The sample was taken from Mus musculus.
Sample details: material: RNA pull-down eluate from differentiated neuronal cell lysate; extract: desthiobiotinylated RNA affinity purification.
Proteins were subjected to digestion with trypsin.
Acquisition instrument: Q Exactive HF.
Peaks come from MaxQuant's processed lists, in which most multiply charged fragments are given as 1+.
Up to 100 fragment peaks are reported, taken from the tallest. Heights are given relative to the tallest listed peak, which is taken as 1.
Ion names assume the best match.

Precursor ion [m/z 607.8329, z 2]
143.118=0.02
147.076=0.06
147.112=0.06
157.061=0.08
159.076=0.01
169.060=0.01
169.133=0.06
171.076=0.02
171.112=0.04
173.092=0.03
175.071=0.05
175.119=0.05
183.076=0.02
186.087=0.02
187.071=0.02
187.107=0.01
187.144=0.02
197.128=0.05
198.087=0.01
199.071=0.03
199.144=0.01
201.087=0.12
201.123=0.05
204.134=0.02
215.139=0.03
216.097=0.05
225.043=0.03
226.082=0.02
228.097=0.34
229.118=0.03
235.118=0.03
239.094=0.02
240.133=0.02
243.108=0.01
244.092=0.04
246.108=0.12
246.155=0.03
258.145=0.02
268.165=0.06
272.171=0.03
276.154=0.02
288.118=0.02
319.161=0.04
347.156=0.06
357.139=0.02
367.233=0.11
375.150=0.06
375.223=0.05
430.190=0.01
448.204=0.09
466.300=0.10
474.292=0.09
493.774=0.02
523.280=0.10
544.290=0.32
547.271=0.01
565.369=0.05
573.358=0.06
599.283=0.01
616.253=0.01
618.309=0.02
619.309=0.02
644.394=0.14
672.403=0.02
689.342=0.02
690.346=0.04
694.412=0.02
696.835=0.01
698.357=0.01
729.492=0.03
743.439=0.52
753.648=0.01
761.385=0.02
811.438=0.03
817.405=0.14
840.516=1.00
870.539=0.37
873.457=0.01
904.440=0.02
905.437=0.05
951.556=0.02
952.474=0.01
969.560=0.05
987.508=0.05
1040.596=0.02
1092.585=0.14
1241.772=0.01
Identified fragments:
y1 147.112
y2 276.154
y3 375.223
y4 474.292
y5 573.358
y6 644.394
y8 840.516
y9 969.560
y10 1040.596
b2 175.071
b3 246.108
b4 375.150
y2-H2O 258.145
y9-H2O 951.556
b2-H2O 157.061
b3-H2O 228.097
b4-H2O 357.139
a2 147.076
a4 347.156
int. PVA 268.165
int. SAE 288.118
int. PVAV 367.233
int. PVAVV 466.300
int. PVAVVV 565.369
First choice: SSAEPVAVVVEK (99%)
Mods: none; Formula: C53H91N13O19; Monoisotopic mass: 1213.6554 Da; Explained intensity: 46%; Bond coverage: 9 of 11; Measured neutral mass: 1213.651 Da; Order not fixed by the main ion series: P5-V6